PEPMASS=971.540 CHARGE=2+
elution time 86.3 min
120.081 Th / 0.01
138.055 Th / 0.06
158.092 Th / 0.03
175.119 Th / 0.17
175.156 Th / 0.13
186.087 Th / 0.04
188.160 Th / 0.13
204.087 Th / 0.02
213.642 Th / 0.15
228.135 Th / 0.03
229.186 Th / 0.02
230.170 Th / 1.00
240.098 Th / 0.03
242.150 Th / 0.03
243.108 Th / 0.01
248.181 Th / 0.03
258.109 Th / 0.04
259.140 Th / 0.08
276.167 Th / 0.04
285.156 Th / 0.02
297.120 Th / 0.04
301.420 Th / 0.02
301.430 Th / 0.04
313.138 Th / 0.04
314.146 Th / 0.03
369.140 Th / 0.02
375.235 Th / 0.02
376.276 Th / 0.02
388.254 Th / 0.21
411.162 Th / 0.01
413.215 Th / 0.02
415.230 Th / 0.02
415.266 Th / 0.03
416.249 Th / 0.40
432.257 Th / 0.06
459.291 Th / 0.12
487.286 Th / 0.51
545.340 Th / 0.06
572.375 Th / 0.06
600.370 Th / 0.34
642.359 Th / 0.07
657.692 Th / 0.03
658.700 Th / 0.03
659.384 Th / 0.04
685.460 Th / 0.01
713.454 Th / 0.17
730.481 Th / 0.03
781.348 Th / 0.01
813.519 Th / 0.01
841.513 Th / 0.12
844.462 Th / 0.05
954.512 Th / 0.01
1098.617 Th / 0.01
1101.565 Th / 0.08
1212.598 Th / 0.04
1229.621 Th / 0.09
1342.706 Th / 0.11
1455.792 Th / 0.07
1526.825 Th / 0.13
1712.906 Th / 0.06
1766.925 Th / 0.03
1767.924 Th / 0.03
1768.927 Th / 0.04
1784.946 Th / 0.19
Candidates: {"(tmt)-WALLQEQGQNLGVTR": "99%"}
Mods: a TMT 6/10/11-plex tag on the N-terminus
Formula: C83[13C]4H141N24[15N]O25
Intensity explained: 78%
Measured neutral mass: 1941.065 Da
Matched peaks: intact tag = 230.170, b2 = 487.286, b1 = 416.249, b3 = 600.370, a1 = 388.254, b4 = 713.454, y1 = 175.119, y14 = 1526.825, a2 = 459.291, b5 = 841.513, y12 = 1342.706, y11 = 1229.621, y10 = 1101.565, y2-17 = 259.140, y13 = 1455.792, y6-17 = 642.359, y4 = 432.257, a3 = 572.375, y5 = 545.340, y8 = 844.462, QG internal = 186.087, y2 = 276.167, QE internal = 258.109, y6 = 659.384, y11-17 = 1212.598, LQ internal = 242.150, QGQ internal = 314.146, y1-17 = 158.092, QE-18 internal = 240.098, NL internal = 228.135, GQNL internal = 413.215, NLG internal = 285.156, y3 = 375.235, y4-17 = 415.230, a5 = 813.519, b7 = 1098.617, QN internal = 243.108, a4 = 685.460, y9-18 = 954.512

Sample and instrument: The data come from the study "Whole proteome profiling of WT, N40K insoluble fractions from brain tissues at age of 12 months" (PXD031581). Material from Mus musculus was analysed. Sample conditions: run type: fraction series; material: hippocampus; time: 12 months of age; extract: RIPA-insoluble fraction (8 M urea, 2% SDS); tmt mix: wild type and N40K transgenic; fraction: 28. Proteolysis was carried out with trypsin. The instrument in this experiment was Q Exactive HF; ions were fragmented by HCD.